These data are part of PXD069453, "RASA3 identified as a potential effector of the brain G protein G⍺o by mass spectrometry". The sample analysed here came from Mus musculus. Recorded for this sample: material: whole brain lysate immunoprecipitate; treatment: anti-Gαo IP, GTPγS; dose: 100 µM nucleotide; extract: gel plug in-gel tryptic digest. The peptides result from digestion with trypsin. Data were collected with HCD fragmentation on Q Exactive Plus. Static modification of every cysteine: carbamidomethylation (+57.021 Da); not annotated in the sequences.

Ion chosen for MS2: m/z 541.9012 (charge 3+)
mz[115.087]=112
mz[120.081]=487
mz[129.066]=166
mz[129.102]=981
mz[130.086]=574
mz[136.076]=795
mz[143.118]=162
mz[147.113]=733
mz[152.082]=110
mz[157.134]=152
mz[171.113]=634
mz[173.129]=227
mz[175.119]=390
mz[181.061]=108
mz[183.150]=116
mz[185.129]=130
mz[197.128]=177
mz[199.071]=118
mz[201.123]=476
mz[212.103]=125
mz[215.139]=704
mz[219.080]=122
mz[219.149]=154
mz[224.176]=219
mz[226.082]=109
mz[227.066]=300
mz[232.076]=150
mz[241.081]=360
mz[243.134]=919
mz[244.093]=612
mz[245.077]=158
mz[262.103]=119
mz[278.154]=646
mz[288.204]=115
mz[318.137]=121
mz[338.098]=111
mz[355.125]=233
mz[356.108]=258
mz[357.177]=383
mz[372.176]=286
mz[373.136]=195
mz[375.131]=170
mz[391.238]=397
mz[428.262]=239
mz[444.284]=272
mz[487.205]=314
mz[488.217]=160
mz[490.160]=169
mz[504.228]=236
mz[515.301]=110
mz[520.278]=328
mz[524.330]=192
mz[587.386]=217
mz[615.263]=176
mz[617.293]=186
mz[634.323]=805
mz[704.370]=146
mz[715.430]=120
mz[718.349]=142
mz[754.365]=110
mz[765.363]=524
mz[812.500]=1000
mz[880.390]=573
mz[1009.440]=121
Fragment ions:
  147.113 y1 +K
  278.154 y2 +M
  391.238 y3 +L
  520.278 y4 +E
  634.323 y5 +N
  765.363 y6 +M
  880.390 y7 +D
  1009.440 y8 +E
  243.134 b2 +LE
  372.176 b3 +E
  487.205 b4 +D
  615.263 b5 +Q
  129.102 y1-H2O
  130.086 y1-NH3
  617.293 y5-NH3
  215.139 a2
  355.125 int EDQ-H2O
  357.177 int NEL
  373.136 int EDQ
  375.131 int MNE
  488.217 int MNEL
  490.160 int EDMN
Leading candidate: LEEDQEDMNELMK
Chance of being right: 99%
Elemental formula: C65H106N16O28S2
Mass error: +0.8 ppm
Intensity explained: 48%
Protein match: Unconventional myosin-XVIIIa (Myo18a, Q9JMH9)